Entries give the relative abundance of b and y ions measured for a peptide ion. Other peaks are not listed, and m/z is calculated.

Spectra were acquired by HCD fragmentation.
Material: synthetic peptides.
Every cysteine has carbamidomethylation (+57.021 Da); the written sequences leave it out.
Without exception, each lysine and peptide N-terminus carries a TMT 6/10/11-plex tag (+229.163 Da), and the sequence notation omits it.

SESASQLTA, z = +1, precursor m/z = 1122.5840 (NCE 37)
1033.536(8) "b8"
932.489(29) "b7"
819.405(100) "b6"
691.346(84) "b5"
604.314(78) "b4"
533.277(95) "b3"
446.245(80) "b2"
317.202(38) "b1"
191.103(3) "y2"

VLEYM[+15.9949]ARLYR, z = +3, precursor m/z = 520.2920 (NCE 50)
734.429(10) "b4"
678.405(2) "y5"
571.365(58) "b3"
451.266(21) "y3"
442.323(64) "b2"
339.706(7) "y5(2+)"
338.182(20) "y2"
329.239(100) "b1"
304.187(1) "y4(2+)"
175.119(69) "y1"

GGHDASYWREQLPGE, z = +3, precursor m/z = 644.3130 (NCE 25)
1264.596(1) "y10"
1014.500(2) "y8"
892.439(4) "b14(2+)"
828.421(2) "y7"
815.402(100) "b12(2+)"
758.860(23) "b11(2+)"
694.831(2) "b10(2+)"
630.310(3) "b9(2+)"
596.299(2) "b4"
481.272(1) "b3"
459.219(1) "b7(2+)"
415.219(5) "y4"
377.688(5) "b6(2+)"
334.172(7) "b5(2+)"
302.135(62) "y3"
298.653(6) "b4(2+)"
241.140(1) "b3(2+)"
205.082(2) "y2"
148.060(3) "y1"

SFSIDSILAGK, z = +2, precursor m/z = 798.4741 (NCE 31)
1279.746(18) "y10"
1220.672(8) "b10"
1163.651(29) "b9"
1132.677(24) "y9"
1092.614(38) "b8"
1045.646(15) "y8"
979.530(37) "b7"
932.561(40) "y7"
866.446(31) "b6"
817.534(91) "y6"
779.414(100) "b5"
730.502(14) "y5"
664.387(25) "b4"
617.418(55) "y4"
551.303(29) "b3"
504.334(54) "y3"
464.271(24) "b2"
433.297(57) "y2"
376.276(19) "y1"
317.202(29) "b1"

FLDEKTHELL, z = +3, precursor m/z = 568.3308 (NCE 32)
729.903(28) "b8(2+)"
665.382(46) "b7(2+)"
605.350(18) "b3"
596.853(100) "b6(2+)"
549.821(5) "y7(2+)"
546.329(38) "b5(2+)"
511.287(5) "y4"
490.323(3) "b2"
245.186(10) "y2"
132.102(8) "y1"